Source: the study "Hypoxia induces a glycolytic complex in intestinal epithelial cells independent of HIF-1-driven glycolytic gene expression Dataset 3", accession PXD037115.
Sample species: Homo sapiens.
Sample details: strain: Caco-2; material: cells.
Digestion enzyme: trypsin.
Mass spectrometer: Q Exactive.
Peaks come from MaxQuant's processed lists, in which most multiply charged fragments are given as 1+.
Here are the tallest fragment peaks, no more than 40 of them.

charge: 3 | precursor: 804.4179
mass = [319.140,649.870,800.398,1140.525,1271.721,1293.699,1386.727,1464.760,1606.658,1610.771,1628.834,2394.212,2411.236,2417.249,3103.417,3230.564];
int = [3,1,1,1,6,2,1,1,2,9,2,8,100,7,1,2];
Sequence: NGFIQSLKDDPSVSKEILAEAK with a sodium ion in place of a proton (+21.982 Da) (unlocalised)
Chance of being right: 0.40
Alternatives: anything else - 0.60
Peak labels: {"y12": 1271.72, "y13": 1386.73, "b3": 319.14, "b10": 1140.53, "precursor": 2411.24}